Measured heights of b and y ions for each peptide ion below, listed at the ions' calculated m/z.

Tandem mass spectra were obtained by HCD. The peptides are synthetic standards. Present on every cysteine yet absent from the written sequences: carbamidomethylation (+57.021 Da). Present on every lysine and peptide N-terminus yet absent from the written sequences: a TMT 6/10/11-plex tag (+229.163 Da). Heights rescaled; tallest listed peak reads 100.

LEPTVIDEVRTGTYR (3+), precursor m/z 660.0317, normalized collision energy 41
175.119	100	y(1)+
338.182	10	y(2)+
343.254	59	b(1)+
377.204	4	y(6)++
426.738	59	y(7)++
439.230	4	y(3)+
472.297	96	b(2)+
491.259	43	y(8)++
496.251	16	y(4)+
548.773	2	y(9)++
569.350	6	b(3)+
597.299	24	y(5)+
605.315	2	y(10)++
670.397	34	b(4)+
705.373	1	y(12)++
753.899	14	y(13)++
769.466	17	b(5)+
818.420	3	y(14)++
820.956	1	b(13)++
852.469	1	y(7)+
882.550	2	b(6)+
902.488	2	b(14)++
981.511	2	y(8)+
997.577	6	b(7)+
1096.538	1	y(9)+
1126.619	2	b(8)+

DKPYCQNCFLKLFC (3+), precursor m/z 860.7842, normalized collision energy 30
179.048	44	y(1)+
326.117	33	y(2)+
345.197	100	b(1)+
351.731	46	b(2)++
400.258	10	b(3)++
439.201	10	y(3)+
481.789	27	b(4)++
561.805	52	b(5)++
625.834	77	b(6)++
682.855	83	b(7)++
702.455	21	b(2)+
762.871	88	b(8)++
796.459	77	y(4)+
836.405	71	b(9)++
892.947	50	b(10)++
909.543	44	y(5)+
962.571	13	b(4)+
1056.611	29	y(6)+
1071.576	27	b(11)++
1118.578	52	y(13)++
1122.602	10	b(5)+
1128.118	13	b(12)++
1201.652	8	b(13)++
1216.642	27	y(7)+
1250.660	6	b(6)+
1330.685	15	y(8)+
1458.744	8	y(9)+
1878.890	4	y(12)+

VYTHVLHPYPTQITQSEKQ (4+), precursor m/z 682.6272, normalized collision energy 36
147.076	31	y(1)+
329.239	3	b(1)+
360.708	2	y(4)++
365.708	7	b(4)++
415.242	9	b(5)++
471.784	7	b(6)++
492.302	3	b(2)+
504.334	85	y(2)+
513.284	3	b(11)+++
540.314	21	b(7)++
555.970	10	b(12)+++
588.840	5	b(8)++
593.350	14	b(3)+
627.347	3	b(14)+++
633.377	39	y(3)+
670.372	26	b(9)++
720.409	100	y(4)+
730.409	12	b(4)+
769.422	7	b(11)++
824.941	8	y(12)++
829.477	13	b(5)+
833.451	43	b(12)++
848.468	31	y(5)+
889.993	5	b(13)++
942.561	13	b(6)+
949.515	22	y(6)+
1062.599	3	y(7)+
1079.620	8	b(7)+

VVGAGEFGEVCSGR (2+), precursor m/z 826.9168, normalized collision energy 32
175.119	15	y(1)+
232.140	4	y(2)+
319.172	7	y(3)+
329.239	100	b(1)+
428.307	52	b(2)+
479.203	8	y(4)+
485.328	22	b(3)+
556.366	22	b(4)+
578.271	30	y(5)+
613.387	11	b(5)+
662.801	2	y(13)++
707.314	3	y(6)+
742.430	35	b(6)+
764.336	12	y(7)+
889.498	15	b(7)+
911.404	31	y(8)+
946.520	9	b(8)+
1040.447	5	y(9)+
1075.562	36	b(9)+
1097.468	27	y(10)+
1168.505	15	y(11)+
1174.631	15	b(10)+
1225.527	69	y(12)+
1324.595	86	y(13)+
1334.661	6	b(11)+
1421.693	2	b(12)+
1478.715	9	b(13)+